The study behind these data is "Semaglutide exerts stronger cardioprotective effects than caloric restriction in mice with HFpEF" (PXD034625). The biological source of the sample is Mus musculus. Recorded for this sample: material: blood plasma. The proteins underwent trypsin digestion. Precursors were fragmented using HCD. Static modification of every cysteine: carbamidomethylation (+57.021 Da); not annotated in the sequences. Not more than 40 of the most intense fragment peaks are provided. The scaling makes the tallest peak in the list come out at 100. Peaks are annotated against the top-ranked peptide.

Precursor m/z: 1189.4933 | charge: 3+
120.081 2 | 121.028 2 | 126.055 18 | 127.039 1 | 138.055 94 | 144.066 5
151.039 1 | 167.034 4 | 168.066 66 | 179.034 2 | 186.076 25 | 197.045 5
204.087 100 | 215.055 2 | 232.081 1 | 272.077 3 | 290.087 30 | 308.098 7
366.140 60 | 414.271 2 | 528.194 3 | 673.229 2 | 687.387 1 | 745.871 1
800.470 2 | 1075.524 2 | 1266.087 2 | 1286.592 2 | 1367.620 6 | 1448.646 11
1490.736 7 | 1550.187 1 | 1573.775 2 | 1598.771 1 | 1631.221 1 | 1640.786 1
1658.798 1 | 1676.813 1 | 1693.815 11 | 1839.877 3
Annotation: y4 414.27, y6 687.39, y7 800.47, y9 1075.52, HexNAc fragment 138.06, HexNAc fragment 144.07, HexNAc-2H2O 168.07, HexNAc-H2O 186.08, HexNAc 204.09, NeuGc-H2O 290.09, NeuGc 308.10, HexHexNAc 366.14, Hex2HexNAc 528.19, Y0^2+ 745.87, Y0 1490.74, Y1 1693.82, Y1+Fuc 1839.88
Matches:
* N(HexNAc4Hex5Fuc1NeuGc1)STLCDLCIGPLK (probable)
PTMs: an N-glycan of composition HexNAc4Hex5Fuc1NeuGc1 on N1; Chemical formula: C141H236N22O79S2; Precursor error: +0.4 ppm; Bond coverage: 4 of 12; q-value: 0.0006; Neutral mass: 3565.458 Da; Order taken from the database: N1-L4, C5-D6, C8-I9, G10-K13